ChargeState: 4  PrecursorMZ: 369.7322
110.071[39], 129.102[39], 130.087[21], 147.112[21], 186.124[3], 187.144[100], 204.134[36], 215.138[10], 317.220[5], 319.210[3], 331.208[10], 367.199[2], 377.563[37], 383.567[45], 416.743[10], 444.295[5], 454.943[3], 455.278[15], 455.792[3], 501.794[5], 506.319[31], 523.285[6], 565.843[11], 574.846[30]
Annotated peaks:
* 147.112 = y1
* 204.134 = y2
* 317.220 = y3
* 455.792 = y9^2
* 506.319 = y10^2
* 574.846 = y11^2
* 383.567 = y11^3
* 454.943 = y13^3
* 215.138 = b2
* 129.102 = y1-18
* 130.087 = y1-17
* 186.124 = y2-18
* 565.843 = y11-18^2
* 187.144 = a2
* 110.071 = imm. H
Suggested sequence: ITIHTARPGIVIGK (confidence 0.99)
Mods: none; Elemental formula: C67H118N20O17; Monoisotopic mass: 1474.8984 Da; Mass error: +0.9 ppm; Intensity explained: 81%; Backbone bonds with an ion: 8 of 13; From protein: Small ribosomal subunit protein uS3 (rpsC, Q88QM9); Position in protein: 66-79; Observed mass: 1474.900 Da

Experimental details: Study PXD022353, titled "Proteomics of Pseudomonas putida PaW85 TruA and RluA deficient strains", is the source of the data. Sample organism: Pseudomonas putida KT2440. Sample conditions: strain: PaW85 (KT2440 isogenic); material: whole cells; genotype: wild type; medium: M9 glucose + casamino acids; time: mid-log phase. For digestion, trypsin was used. The instrument was LTQ Orbitrap XL.